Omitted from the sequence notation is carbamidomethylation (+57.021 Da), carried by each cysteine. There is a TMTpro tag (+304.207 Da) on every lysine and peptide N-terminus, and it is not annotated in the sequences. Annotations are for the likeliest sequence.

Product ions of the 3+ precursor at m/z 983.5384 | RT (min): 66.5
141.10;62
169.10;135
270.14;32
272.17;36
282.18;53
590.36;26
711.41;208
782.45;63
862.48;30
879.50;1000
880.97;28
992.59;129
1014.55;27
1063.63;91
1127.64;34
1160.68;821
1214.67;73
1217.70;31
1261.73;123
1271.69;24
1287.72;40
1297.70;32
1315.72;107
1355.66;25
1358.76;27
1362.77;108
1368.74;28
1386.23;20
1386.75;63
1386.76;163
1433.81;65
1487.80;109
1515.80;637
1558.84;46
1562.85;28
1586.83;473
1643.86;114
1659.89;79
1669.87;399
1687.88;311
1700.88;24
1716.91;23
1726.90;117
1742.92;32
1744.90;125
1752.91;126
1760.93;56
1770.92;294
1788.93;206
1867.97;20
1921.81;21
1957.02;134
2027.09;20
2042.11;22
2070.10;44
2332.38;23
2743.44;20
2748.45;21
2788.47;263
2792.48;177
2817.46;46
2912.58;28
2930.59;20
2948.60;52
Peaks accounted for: y2 +PR 272.17; y6 711.41; y7 +A 782.45; y8 +P 879.50; y9 +L 992.59; y10 +A 1063.63; y11 +P 1160.68; y12 +T 1261.73; y13 +T 1362.77; y14 +A 1433.81; y15 +E 1562.85; b2 +ER 590.36; b6 1014.55; b7 +L 1127.64; b8 +S 1214.67; b9 +T 1315.72; b10 +A 1386.76; b11 +E 1515.80; b12 +A 1586.83; b13 +T 1687.88; b14 +T 1788.93; b16 +PA 1957.02; b17 +L 2070.10; y8-17 862.48; b9-18 1297.70; b10-18 1368.74; b13-18 1669.87; b14-18 1770.92; b15-18 1867.97; a9 1287.72; a10 1358.76; a11 1487.80; a12 1558.84; a13 1659.89; a14 1760.93; a17 2042.11; prec 2948.60; int. PA-28 141.10; int. PA 169.10; int. TPA 270.14; int. PAL 282.18
Assignment: ERPPTELSTAEATTPALPAPTLQPR
Confidence: 0.99
Close rivals: nothing close
Modifications: only the fixed ones; Chemical formula: C123[13C]7H215N33[15N]2O42; Share of listed intensity explained: 82%; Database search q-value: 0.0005; Source protein: Muscarinic acetylcholine receptor M4 (Chrm4, P08485); Position in protein: 306-330; Species: Rattus norvegicus; Observed mass: 2947.593 Da; Residues whose order the peaks leave open: E1-R2, P3-E6, P20-Q23, P24-R25

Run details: Material from Rattus norvegicus was analysed. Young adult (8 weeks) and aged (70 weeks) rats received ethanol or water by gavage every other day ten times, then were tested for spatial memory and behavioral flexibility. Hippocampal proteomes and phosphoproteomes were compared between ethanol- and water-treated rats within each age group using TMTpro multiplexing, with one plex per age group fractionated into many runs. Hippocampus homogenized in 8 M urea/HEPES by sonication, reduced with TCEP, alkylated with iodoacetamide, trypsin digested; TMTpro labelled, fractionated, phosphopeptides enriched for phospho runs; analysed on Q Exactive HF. Experimental condition: material: hippocampus; time: aged (70 weeks old at start); tmt mix: ethanol gavage and water gavage rats; fraction: 19. Proteins were cut into peptides with trypsin. The mass spectrometer was Q Exactive HF.